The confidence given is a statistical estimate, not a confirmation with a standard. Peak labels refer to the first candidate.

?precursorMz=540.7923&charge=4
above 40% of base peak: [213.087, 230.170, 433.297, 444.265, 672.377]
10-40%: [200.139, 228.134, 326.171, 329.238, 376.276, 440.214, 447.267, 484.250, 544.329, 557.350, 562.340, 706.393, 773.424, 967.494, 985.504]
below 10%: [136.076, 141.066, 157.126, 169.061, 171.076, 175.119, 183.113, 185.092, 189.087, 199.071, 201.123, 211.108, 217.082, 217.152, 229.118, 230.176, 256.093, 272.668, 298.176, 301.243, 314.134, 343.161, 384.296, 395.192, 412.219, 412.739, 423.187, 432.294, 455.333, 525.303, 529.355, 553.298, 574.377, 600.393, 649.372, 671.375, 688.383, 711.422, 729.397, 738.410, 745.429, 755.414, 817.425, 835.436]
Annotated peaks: 672.38 -> b4, 433.30 -> y2, 444.27 -> b2, 213.09 -> internal-PD, 230.17 -> intact tag, 376.28 -> y1, 706.39 -> y5, 557.35 -> b3, 985.50 -> b7, 440.21 -> internal-PDIN, 773.42 -> b5, 562.34 -> y3, 200.14 -> internal-IN-CO, 967.49 -> b7-H2O, 329.24 -> b1, 228.13 -> internal-IN, 326.17 -> internal-PDI, 544.33 -> y3-H2O, 185.09 -> internal-PD-CO, 835.44 -> y6, 755.41 -> b5-H2O, 201.12 -> internal-DI-CO, 301.24 -> a1, 649.37 -> y4, 529.36 -> a3, 199.07 -> internal-DT-H2O, 189.09 -> internal-DT-CO, 688.38 -> y5-H2O, 745.43 -> a5, 229.12 -> internal-DI, 553.30 -> internal-PDINI, 817.43 -> y6-H2O, 343.16 -> internal-DIN, 217.15 -> y2^2, 217.08 -> internal-DT, 314.13 -> internal-DTP, 272.67 -> y3-H2O^2
Peptide matches:
- [+229.1629]-VDIDTPDINIEGSEGK[+229.1629], confident, 99%
Modifications: a TMT 6/10/11-plex tag on the N-terminus and a TMT 6/10/11-plex tag on K16; Theoretical neutral mass: 2159.1363 Da; Mass error: +1.7 ppm; Matched intensity: 83%; Protein match: Neuroblast differentiation-associated protein AHNAK (AHNAK, Q09666); Position in protein: 3712-3727; Protein's organism: Homo sapiens; Measured neutral mass: 2159.140 Da; Residues the ladder does not order: P6-D7, I8-I10

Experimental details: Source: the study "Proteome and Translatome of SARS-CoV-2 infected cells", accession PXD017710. The sample derives from Homo sapiens. Sample details: run type: fraction series; material: cells; fraction: 2. Cleavage enzyme: trypsin. MS instrument: Q Exactive HF | fragmentation: HCD.